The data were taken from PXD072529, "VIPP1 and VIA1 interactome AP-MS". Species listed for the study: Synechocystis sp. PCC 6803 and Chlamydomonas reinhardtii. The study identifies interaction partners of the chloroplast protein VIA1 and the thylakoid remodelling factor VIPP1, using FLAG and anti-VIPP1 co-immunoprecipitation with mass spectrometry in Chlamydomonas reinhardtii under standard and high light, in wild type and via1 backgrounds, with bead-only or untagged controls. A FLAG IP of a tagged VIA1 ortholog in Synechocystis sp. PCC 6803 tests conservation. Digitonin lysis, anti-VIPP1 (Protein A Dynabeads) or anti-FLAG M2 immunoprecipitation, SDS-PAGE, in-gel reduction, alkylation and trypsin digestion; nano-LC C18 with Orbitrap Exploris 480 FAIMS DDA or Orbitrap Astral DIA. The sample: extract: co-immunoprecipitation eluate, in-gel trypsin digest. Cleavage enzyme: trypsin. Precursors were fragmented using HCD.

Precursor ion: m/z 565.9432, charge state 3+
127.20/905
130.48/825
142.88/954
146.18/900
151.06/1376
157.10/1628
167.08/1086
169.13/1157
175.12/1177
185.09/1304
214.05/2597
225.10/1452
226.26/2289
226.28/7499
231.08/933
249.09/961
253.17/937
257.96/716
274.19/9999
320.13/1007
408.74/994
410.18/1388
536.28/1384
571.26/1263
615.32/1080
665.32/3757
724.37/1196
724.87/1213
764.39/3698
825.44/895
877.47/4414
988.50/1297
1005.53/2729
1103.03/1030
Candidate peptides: {"TM[+15.9949]AFSHQLVEFDVR": "99%"}
Bond coverage: 10 of 13
Fragment ions: 175.12 [y1] | 185.09 [b2-CH4SO] | 225.10 [internal SH] | 231.08 [b2-H2O] | 249.09 [b2] | 274.19 [y2] | 320.13 [b3] | 410.18 [b7²⁺] | 536.28 [y4] | 615.32 [y10²⁺] | 665.32 [y5] | 724.37 [y12²⁺] | 724.87 [y12²⁺+i] | 764.39 [y6] | 877.47 [y7] | 988.50 [y8-NH3] | 1005.53 [y8]